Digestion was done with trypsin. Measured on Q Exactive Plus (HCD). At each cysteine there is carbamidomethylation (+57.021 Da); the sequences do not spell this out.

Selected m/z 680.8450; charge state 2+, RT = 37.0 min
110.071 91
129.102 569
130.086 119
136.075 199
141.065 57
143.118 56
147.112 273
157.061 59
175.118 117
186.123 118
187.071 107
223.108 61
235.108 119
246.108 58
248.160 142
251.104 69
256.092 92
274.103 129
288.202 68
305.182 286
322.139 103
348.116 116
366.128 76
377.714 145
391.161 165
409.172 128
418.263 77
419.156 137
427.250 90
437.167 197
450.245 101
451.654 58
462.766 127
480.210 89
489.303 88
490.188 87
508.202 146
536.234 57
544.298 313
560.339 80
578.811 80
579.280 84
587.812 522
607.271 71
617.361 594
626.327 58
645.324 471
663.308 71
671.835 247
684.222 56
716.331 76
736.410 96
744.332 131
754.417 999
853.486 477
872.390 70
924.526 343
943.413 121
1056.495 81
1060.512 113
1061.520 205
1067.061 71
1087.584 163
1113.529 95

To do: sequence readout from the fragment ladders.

Precursor at m/z 680.8450 and 2+, hence neutral mass 1359.675 Da.

For the y series, read from the C-terminus and start from water plus a proton (19.018):
y1 147.112: +128.094 = K
y2 248.160: +101.048 = T
y3 305.182: +57.022 = G
y4 418.263: +113.081 = L/I
y5 489.303: +71.040 = A
y6 560.339: +71.036 = A
y7 617.361: +57.022 = G
y8 754.417: +137.056 = H
y9 853.486: +99.069 = V
y10 924.526: +71.040 = A
y11 1087.584: +163.058 = Y
What is left from the last y ion to MH+: 273.10 = a gap that fits C(+57.02) + L/I, or S + W (order open)

We read the b series from the N-terminus, starting from a proton (1.007):
b(n) 187.071: +186.064 = a gap that fits W, or A + D, or E + G (order open)
b(n) 274.103: +87.032 = S
b(n) 437.167: +163.064 = Y
b(n) 508.202: +71.035 = A
b(n) 607.271: +99.069 = V
b(n) 744.332: +137.061 = H
b(n) 872.390: +128.058 = a gap that fits Q, or A + G (order open)
b(n) 1113.529: +241.139 = a gap that fits L/I + Q (order open)
Last b -> MH+ - H2O (whole peptide): 229.14 = a gap that fits K + T (order open)

That gives <186.064>SYAVHGAALGTK; these steps do not settle the rest. Mass does not tell L from I, so L stands for either.

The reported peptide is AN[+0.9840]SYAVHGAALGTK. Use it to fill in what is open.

186.064 Da is AN[+0.9840], whose residues add up to 186.064.
Its calculated mass is 1359.678 Da, and the precursor gives 1359.675.

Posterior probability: 99%
Peak identities: imm H 110.071 | y(1)-18 129.102 | y(1)-17 130.086 | imm Y 136.075 | y(1) 147.112 | b(2) 187.071 | internal SY-28 223.108 | internal YA 235.108 | a(3) 246.108 | y(2) 248.160 | internal SY 251.104 | b(3)-18 256.092 | b(3) 274.103 | y(3) 305.182 | internal SYA 322.139 | internal N[+0.9840]SY-18 348.116 | internal N[+0.9840]SY 366.128 | y(8)^2 377.714 | a(4) 409.172 | y(4) 418.263 | b(4)-18 419.156 | y(9)^2 427.250 | b(4) 437.167 | y(10)^2 462.766 | a(5) 480.210 | y(5) 489.303 | b(5)-18 490.188 | b(5) 508.202 | y(11)^2 544.298 | y(6) 560.339 | y(12)-18^2 578.811 | a(6) 579.280 | y(12)^2 587.812 | b(6) 607.271 | y(7) 617.361 | y(13)^2 645.324 | precursor-18^2 671.835 | a(7) 716.331 | y(8)-18 736.410 | b(7) 744.332 | y(8) 754.417 | y(9) 853.486 | b(9) 872.390 | y(10) 924.526 | y(11) 1087.584 | b(12) 1113.529